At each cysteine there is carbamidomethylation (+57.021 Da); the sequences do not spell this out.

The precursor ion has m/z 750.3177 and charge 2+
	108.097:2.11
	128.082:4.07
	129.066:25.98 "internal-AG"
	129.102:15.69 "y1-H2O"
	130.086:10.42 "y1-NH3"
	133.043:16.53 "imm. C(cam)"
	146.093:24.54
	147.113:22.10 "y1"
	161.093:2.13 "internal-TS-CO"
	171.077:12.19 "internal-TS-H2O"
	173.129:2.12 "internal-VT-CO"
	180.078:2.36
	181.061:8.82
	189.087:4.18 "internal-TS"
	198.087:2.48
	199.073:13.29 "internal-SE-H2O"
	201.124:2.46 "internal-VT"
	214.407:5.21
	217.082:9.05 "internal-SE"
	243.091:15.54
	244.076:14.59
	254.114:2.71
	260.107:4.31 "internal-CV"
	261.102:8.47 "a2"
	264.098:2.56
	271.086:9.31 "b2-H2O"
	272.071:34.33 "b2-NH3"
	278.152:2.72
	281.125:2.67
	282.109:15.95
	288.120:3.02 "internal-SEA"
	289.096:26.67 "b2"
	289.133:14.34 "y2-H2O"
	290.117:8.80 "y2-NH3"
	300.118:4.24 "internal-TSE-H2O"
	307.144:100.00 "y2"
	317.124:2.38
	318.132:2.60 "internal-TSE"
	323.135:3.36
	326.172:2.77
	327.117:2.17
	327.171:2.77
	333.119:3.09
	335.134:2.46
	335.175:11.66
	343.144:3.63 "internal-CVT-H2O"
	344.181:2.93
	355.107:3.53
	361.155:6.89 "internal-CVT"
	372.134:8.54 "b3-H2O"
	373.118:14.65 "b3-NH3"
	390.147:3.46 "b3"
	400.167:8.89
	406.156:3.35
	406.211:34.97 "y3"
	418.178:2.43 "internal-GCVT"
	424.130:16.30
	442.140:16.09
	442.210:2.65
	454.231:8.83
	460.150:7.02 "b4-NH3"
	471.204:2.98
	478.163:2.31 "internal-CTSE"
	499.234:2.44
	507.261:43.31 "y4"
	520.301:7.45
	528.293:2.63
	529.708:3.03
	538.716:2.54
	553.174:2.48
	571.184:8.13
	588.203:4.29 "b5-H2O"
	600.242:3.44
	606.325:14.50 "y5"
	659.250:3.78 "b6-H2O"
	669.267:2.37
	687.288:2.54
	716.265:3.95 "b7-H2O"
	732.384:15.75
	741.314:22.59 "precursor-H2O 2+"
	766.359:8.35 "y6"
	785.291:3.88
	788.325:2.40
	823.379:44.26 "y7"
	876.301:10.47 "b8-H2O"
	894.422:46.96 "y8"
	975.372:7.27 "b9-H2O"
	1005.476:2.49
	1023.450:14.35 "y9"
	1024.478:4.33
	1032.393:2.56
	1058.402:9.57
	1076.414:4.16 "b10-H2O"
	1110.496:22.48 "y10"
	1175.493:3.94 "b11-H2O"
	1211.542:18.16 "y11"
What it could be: {"QCTSEAGCVTVCK": 0.99}
Modified residues: only the fixed ones
Theoretical neutral mass: 1498.6214 Da
Error: -0.4 ppm
Bond coverage: 11 of 12
Precursor neutral mass: 1498.621 Da
Stretches of unproven order: Q1-C2

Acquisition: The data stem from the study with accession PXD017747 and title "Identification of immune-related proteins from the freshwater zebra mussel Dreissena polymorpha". The sample under study is from Dreissena polymorpha. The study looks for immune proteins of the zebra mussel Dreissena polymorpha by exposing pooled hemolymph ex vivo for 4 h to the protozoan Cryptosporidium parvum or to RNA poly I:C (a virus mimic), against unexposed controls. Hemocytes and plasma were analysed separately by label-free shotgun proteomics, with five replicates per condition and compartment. Digestion of the proteins employed trypsin. MS/MS acquired on Q Exactive HF.